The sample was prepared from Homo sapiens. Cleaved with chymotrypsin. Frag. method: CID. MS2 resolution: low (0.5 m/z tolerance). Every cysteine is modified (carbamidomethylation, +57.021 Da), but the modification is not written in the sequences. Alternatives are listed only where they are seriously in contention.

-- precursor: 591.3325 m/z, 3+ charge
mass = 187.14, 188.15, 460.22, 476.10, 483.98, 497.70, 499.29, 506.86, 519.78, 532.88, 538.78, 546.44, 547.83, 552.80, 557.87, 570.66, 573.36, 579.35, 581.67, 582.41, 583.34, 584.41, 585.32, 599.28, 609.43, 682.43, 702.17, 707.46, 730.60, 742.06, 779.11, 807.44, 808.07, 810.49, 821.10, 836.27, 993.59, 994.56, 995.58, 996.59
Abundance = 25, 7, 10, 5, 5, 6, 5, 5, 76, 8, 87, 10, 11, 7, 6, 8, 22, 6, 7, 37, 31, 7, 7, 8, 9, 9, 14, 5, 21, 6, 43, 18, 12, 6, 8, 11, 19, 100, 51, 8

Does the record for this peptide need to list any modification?
No reportable modification.

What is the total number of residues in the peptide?
The peptide is 19 residues long.

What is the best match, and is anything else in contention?
* TGGPGGQLPAKAQIHGGIL: 0.99

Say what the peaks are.
y16+++ (519.78), y17+++ (538.78), b18+++ (547.83), y11++ (552.80), y18+++ (557.87), b13-H2O++ (573.36), b13++ (582.41), precursor-H2O+++ (585.32), y12++ or y6+ (609.43), y14++ (702.17), b15++ (707.46), y15++ (730.60), y16++ (779.11), y17++ (807.44), b18++ (821.10), b10+ (836.27)

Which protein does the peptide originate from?
Basement membrane-specific heparan sulfate proteoglycan core protein (HSPG2, P98160), residues 1900 to 1918.

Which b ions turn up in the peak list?
b10, b13, b15 and b18.